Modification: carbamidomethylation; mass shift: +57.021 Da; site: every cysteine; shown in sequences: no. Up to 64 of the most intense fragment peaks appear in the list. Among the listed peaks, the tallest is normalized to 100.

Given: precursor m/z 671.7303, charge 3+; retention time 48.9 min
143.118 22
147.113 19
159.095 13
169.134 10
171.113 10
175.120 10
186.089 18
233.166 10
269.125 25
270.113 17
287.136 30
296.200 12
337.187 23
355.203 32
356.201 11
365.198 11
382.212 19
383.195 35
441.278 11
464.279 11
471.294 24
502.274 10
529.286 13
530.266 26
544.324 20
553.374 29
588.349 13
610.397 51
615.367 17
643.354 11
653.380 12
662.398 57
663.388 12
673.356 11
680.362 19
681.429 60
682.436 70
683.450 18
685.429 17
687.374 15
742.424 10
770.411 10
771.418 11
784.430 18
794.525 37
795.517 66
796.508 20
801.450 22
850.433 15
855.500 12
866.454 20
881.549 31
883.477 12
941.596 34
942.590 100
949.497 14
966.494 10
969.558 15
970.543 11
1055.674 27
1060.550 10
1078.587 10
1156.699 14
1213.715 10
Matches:
- GIQK[Methyl]FPGINYPVLTPNLK: 0.35
- something else: 0.65
Observed mass: 2012.169 Da
Marked peaks:
143.118  a2
147.113  y1
171.113  b2
441.278  b4
471.294  y4
588.349  b5
685.429  y6
742.424  b7
855.500  b8
881.549  y8
969.558  b9

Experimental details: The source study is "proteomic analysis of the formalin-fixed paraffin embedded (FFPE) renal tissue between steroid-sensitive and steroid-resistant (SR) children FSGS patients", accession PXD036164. This sample is of Homo sapiens origin. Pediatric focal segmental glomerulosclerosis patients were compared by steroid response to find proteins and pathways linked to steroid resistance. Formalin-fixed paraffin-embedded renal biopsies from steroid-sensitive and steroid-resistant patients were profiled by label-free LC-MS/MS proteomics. Sample conditions: material: kidney biopsy, formalin-fixed paraffin-embedded; clinical group: focal segmental glomerulosclerosis (children). The proteins had been digested by trypsin. Data were collected with HCD fragmentation on Q Exactive HF.